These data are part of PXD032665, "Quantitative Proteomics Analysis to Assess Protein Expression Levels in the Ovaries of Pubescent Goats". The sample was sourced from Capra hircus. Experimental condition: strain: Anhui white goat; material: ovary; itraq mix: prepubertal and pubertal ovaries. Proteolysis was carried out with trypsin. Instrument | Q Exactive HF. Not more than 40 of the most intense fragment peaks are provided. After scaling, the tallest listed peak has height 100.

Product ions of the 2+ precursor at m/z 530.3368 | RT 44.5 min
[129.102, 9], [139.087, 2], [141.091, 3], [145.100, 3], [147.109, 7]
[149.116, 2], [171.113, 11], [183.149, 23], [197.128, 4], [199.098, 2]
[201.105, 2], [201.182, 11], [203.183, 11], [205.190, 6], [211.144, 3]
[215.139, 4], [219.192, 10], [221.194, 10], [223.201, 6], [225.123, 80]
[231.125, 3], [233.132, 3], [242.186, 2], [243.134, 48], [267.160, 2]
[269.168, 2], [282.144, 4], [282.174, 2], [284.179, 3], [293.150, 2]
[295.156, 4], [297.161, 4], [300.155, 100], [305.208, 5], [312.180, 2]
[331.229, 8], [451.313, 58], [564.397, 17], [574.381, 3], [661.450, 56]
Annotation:
ion	m/z
y1 +K(+304.21)	451.313
y2 +I	564.397
y3 +P	661.450
b2 +(+42.01)-SI	243.134
b3 +G	300.155
b2-H2O	225.123
b3-H2O	282.144
a2	215.139
int(IG)	171.113
int(PI-CO)	183.149
int(VP)	197.128
int(PI)	211.144
intact tag	305.208
Proposed sequence: (+42.01)-SIGVPIK(+304.21) (95%)
Molecular formula: C42[13C]7H86N11[15N]O13 | Calculated mass: 1058.6643 Da | Matched intensity: 77% | Bond coverage: 5 of 6 | Residues the ladder does not order: S1-I2